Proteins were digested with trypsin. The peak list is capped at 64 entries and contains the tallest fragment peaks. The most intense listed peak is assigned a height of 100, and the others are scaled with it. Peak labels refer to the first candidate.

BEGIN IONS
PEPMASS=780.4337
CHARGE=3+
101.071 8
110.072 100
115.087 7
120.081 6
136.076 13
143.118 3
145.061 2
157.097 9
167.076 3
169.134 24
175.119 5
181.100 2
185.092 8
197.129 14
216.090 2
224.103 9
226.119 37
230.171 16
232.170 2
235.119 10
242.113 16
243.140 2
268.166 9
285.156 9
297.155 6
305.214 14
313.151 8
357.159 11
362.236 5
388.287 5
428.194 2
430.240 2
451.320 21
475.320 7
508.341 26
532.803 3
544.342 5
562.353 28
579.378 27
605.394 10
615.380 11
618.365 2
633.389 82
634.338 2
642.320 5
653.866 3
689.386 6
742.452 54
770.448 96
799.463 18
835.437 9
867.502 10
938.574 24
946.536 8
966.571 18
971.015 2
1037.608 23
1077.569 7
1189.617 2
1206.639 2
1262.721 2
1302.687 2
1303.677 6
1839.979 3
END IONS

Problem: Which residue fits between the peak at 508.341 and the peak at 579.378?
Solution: A gap of 71.037 fits alanine (A), residue mass 71.037.

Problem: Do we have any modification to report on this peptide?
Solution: Yes, the peptide carries a TMTpro tag on the N-terminus and a TMTpro tag on K17.

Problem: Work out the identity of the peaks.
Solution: y1 (451.32), y2 (508.34), y3 (579.38), y5 (799.46), y6 (946.54), y7 (1077.57), y9 (1302.69), b1 (362.24), b2 (475.32), b3 (562.35), b4 (633.39), b5 (770.45), b6 (867.50), b7 (966.57), b8 (1037.61), b10 (1262.72), b3-H2O (544.34), b4-H2O (615.38), a4 (605.39), a5 (742.45), a7 (938.57), internal PV-CO (169.13), internal PV (197.13), internal PQ (226.12), internal HP (235.12), internal PVA (268.17), internal APQ (297.16), internal PQM (357.16), internal APQM (428.19), imm. Q (101.07), imm. H (110.07), imm. F (120.08), imm. Y (136.08), intact tag (305.21)

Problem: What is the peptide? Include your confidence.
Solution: (tmtpro)-GLSAHPVAPQMFGYAGK(tmtpro)
Confidence: 0.99
Other possibilities: none

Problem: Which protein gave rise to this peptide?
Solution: Sterol carrier protein 2 (SCP2, P22307), residues 152 to 168.

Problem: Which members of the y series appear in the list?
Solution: y1, y2, y3, y5, y6, y7 and y9.

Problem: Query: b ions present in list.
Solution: b1, b2, b3, b4, b5, b6, b7, b8 and b10.

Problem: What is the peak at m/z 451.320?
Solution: m/z 451.320, ion y1, the last residue (K), charge 1+.